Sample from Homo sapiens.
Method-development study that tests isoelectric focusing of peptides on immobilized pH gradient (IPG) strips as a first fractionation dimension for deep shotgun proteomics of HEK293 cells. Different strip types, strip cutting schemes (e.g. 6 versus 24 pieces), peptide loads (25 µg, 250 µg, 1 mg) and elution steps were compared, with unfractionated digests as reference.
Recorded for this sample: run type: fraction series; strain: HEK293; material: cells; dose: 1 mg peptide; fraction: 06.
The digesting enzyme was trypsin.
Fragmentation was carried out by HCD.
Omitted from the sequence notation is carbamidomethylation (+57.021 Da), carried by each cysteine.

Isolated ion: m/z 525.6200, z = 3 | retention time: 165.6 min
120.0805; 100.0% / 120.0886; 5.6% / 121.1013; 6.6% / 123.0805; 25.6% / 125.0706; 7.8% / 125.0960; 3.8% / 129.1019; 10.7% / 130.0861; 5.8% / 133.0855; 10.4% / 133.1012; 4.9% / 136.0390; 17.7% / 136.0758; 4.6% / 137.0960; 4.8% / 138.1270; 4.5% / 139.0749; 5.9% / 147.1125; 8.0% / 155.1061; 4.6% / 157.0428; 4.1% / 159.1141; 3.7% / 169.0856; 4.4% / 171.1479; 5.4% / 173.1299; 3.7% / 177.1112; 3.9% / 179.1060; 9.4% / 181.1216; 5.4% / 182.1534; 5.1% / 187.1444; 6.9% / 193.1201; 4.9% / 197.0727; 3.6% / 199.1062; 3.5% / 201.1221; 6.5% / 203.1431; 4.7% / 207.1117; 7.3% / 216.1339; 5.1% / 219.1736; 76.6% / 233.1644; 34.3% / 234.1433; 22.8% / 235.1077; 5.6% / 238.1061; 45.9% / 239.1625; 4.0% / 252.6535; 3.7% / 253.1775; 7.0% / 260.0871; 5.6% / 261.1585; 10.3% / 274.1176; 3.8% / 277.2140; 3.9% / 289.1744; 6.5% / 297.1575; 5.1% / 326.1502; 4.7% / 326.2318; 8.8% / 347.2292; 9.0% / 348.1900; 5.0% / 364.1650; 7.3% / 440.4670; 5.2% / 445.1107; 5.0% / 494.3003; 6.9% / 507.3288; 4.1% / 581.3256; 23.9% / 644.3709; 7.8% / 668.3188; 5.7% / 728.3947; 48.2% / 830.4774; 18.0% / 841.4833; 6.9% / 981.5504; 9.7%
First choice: FLN[Deamidated]SLGTIFSFISK [highly likely]
Modified residues: deamidation on N3 | Chemical formula: C76H115N15O21 | Intensity explained: 45% | Source protein: Ceramide-1-phosphate transfer protein (CPTP, Q5TA50) | Protein positions: 42-55 | Organism: Homo sapiens | Observed mass: 1573.838 Da | Residues the ladder does not order: F1-L2, N3-T7
Fragment ions:
120.08,imm. F
129.10,y1-H2O
130.09,y1-NH3
147.11,y1
201.12,internal SL
207.11,internal FS-CO
216.13,y2-H2O
233.16,a2
234.14,y2
235.11,internal FS
261.16,b2
347.23,y3
348.19,a3
494.30,y4
581.33,y5
728.39,y6
841.48,y7
981.55,y9-H2O